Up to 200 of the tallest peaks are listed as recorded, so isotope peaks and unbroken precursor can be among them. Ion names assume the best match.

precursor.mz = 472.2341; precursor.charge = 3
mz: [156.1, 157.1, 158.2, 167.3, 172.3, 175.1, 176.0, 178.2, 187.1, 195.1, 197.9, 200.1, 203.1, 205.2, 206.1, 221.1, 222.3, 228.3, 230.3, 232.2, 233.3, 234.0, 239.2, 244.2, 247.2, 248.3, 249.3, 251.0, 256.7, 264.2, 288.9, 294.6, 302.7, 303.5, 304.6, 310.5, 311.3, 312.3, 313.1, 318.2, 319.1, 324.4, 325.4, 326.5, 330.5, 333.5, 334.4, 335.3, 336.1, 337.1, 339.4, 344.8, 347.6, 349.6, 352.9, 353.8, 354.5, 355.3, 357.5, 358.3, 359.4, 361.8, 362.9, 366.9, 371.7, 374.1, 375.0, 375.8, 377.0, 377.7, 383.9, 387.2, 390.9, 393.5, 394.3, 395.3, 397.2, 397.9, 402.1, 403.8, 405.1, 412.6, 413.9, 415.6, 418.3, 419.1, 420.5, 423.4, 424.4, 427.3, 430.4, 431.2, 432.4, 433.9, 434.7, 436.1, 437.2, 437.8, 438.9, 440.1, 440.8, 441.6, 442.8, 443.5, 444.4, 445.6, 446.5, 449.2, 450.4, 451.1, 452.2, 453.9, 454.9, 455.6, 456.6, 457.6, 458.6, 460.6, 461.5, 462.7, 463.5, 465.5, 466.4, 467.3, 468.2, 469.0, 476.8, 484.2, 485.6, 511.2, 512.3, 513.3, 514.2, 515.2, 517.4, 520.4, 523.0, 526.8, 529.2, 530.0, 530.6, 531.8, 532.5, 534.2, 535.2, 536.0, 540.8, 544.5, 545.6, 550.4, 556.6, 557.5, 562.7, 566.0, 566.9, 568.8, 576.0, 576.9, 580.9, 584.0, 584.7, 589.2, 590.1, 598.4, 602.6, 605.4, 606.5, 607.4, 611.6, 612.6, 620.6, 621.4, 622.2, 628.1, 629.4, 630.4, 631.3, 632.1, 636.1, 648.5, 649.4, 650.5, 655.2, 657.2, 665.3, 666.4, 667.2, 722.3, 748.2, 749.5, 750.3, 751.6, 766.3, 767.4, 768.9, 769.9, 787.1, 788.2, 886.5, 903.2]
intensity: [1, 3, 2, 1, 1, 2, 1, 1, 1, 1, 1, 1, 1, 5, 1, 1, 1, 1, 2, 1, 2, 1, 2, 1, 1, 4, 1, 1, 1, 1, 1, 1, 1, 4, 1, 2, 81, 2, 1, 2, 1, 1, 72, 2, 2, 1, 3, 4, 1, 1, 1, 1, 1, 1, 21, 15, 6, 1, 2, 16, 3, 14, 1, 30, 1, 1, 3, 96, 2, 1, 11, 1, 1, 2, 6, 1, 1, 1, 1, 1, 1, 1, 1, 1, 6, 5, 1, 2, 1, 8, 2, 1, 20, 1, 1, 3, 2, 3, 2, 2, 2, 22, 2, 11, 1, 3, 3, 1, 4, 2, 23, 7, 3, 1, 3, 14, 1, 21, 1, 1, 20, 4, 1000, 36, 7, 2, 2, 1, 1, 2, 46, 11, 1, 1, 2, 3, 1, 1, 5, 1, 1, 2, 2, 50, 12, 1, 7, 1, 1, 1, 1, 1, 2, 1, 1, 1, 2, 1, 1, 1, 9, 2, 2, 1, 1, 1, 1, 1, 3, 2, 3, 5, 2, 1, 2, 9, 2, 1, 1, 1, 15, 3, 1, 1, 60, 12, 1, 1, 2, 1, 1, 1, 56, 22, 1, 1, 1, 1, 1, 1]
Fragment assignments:
534.2 → y4
665.3 → y5 +M
766.3 → y6 +T
452.2 → y7 2+ +H
512.3 → b3 +[TMT6plex]-QPG
325.4 → b4 2+ +H
375.8 → b5 2+ +T
441.6 → b6 2+ +M
366.9 → b5-H2O 2+
432.4 → b6-H2O 2+
466.4 → precursor-H2O 3+
513.3 → b3 isotope
535.2 → y4 isotope
666.4 → y5 isotope
767.4 → y6 isotope
Proposed peptide: [TMT6plex]-QPGHTMAQC[Carbamidomethyl]R (confidence 99%)
Modified residues: a TMT 6/10/11-plex tag on the N-terminus and carbamidomethylation on C9
Calculated mass: 1413.6808 Da
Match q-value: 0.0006
Protein: protein-tyrosine-phosphatase (PAPYR_2310, A0ABQ8UQ43)
Residues: 376-385
Measured neutral mass: 1413.680 Da

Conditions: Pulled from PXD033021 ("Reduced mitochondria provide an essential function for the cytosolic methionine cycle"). The sample originates from Paratrimastix pyriformis. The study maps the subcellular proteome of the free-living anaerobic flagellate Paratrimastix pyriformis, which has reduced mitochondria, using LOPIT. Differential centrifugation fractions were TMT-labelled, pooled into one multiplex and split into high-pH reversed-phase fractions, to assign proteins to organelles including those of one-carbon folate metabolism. Conditions of this sample: material: cells; tmt channels: differential centrifugation subcellular fractions (LOPIT). The proteins had been digested by trypsin. Fragmentation by CID; spectra measured on Orbitrap Fusion. Fragment m/z values are accurate only to about 0.5.